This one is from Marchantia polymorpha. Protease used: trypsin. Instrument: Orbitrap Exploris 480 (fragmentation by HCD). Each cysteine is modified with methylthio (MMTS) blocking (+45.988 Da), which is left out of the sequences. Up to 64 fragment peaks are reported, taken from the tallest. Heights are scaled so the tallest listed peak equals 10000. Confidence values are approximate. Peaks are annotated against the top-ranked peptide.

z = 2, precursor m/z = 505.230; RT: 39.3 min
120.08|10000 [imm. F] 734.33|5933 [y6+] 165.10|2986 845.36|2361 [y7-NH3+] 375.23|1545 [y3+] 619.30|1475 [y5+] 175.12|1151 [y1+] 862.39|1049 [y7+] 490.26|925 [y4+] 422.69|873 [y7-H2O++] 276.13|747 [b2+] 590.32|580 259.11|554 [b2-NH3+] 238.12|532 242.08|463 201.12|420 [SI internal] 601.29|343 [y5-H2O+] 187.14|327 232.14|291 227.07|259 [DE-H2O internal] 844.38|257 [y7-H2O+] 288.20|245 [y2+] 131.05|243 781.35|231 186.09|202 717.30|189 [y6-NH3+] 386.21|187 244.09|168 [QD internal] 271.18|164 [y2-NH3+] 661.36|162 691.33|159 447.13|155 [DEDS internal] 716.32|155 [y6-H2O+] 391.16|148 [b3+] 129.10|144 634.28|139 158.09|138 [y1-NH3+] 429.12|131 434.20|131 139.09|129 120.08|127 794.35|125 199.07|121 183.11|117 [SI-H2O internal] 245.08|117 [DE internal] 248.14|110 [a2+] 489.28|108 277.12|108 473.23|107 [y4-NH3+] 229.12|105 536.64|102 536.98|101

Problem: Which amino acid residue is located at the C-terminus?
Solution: R (arginine).

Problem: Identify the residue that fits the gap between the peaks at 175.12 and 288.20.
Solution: The gap is 113.08, which matches leucine or isoleucine (L/I), residue mass 113.08.

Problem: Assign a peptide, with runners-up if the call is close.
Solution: FQDEDSIR
Chance of being right: 99%
Runners-up: n/a

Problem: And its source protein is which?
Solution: RRM domain-containing protein (AXG93_3040s1150, A0A176VZS7), residues 417 to 424 (shared; other genes: 1).

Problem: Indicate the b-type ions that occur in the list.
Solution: b2 and b3.

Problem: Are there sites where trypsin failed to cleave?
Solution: None.

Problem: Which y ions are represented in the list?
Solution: y1, y2, y3, y4, y5, y6 and y7.